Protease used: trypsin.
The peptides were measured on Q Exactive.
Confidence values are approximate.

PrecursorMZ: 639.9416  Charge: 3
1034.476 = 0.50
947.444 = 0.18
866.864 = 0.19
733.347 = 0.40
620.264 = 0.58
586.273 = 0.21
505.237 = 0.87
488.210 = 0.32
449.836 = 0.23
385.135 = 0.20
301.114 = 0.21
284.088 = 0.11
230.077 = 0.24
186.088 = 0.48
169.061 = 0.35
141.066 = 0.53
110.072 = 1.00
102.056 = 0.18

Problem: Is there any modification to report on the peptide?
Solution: No modification to report.

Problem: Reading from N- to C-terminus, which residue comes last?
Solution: Asparagine, symbol N.

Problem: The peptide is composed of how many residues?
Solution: 17 residues.

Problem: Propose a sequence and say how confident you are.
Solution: ANDETSEHSDVIDSREN [confident]

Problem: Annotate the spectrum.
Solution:
imm H: 110.072
y4: 505.237
y5: 620.264
y9: 1034.476
b2: 186.088
y6: 733.347
b2-NH3: 169.061
y4-NH3: 488.210
int. ND: 230.077
y10²⁺: 586.273
b3: 301.114
y15²⁺: 866.864
imm E: 102.056
y8: 947.444
b3-NH3: 284.088

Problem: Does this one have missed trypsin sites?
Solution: Yes, 1; the enzyme did not cut after R15.